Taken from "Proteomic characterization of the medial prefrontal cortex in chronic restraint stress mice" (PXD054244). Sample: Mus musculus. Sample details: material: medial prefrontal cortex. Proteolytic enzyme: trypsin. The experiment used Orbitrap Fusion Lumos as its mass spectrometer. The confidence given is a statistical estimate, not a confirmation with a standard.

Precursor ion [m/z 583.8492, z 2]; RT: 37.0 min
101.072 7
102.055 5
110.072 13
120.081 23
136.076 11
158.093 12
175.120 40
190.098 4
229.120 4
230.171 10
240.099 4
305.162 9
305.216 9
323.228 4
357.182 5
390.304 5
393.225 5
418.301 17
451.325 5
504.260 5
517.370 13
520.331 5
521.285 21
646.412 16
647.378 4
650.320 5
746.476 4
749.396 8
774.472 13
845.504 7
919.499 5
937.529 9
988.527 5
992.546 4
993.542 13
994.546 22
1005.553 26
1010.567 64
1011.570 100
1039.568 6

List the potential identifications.
[TMTpro]-LVEQAFR (very strong, 99%)

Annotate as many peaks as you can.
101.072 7 imm(Q)
102.055 5 imm(E)
110.072 13 unassigned
120.081 23 imm(F)
136.076 11 unassigned
158.093 12 y1-NH3
175.120 40 y1
190.098 4 unassigned
229.120 4 unassigned
230.171 10 unassigned
240.099 4 unassigned
305.162 9 y2-NH3
305.216 9 whole tag
323.228 4 unassigned
357.182 5 unassigned
390.304 5 a1
393.225 5 y3
418.301 17 b1
451.325 5 unassigned
504.260 5 y4-NH3
517.370 13 b2
520.331 5 unassigned
521.285 21 y4
646.412 16 b3
647.378 4 unassigned
650.320 5 unassigned
746.476 4 a4
749.396 8 y6
774.472 13 b4
845.504 7 b5
919.499 5 unassigned
937.529 9 unassigned
988.527 5 unassigned
992.546 4 unassigned
993.542 13 unassigned
994.546 22 unassigned
1005.553 26 unassigned
1010.567 64 unassigned
1011.570 100 unassigned
1039.568 6 unassigned